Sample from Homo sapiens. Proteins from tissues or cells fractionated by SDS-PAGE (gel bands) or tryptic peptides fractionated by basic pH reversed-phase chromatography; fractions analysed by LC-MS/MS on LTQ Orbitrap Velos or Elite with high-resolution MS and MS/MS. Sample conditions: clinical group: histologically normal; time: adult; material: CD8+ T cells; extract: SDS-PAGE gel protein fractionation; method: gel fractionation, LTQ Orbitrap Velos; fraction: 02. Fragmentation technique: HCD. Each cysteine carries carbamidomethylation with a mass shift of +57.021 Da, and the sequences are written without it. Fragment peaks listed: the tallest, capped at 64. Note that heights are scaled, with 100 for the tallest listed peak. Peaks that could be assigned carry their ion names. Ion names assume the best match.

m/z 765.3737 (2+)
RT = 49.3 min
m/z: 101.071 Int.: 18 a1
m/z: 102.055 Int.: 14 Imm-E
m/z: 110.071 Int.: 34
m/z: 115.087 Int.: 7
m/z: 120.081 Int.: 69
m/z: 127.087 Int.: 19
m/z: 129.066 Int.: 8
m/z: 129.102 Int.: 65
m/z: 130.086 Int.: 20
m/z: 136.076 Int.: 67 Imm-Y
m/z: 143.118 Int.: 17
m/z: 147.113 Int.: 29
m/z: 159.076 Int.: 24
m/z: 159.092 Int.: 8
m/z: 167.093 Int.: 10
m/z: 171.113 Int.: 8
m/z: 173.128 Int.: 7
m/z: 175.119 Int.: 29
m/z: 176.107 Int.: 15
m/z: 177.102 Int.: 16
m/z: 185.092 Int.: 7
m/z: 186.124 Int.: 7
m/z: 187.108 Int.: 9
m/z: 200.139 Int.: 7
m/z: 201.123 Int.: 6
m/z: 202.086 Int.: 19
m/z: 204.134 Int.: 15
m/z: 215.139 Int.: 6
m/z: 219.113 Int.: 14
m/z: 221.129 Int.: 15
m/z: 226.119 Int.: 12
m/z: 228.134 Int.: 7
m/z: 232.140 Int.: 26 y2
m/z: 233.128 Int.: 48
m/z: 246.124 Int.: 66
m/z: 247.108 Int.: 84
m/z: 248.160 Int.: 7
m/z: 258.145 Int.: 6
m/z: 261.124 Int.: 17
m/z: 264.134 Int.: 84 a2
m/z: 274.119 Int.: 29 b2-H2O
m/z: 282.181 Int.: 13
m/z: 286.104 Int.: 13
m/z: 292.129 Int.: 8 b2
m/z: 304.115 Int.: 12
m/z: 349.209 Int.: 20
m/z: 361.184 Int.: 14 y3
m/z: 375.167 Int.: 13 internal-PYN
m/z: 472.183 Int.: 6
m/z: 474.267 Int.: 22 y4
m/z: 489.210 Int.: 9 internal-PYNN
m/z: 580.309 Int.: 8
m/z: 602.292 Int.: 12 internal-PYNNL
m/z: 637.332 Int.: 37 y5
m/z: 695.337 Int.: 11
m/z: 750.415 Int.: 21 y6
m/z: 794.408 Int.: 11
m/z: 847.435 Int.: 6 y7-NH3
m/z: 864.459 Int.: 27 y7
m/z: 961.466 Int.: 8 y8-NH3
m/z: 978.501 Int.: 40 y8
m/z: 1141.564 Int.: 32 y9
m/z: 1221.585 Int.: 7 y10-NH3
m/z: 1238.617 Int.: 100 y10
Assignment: QYPYNNLYLERG
Reliability: 0.99
Not ruled out: none
Chemical formula: C70H100N18O21
Precursor mass error: +1.2 ppm
From protein: NADH dehydrogenase [ubiquinone] 1 beta subcomplex subunit 8, mitochondrial (NDUFB8, O95169)
Protein positions: 160-171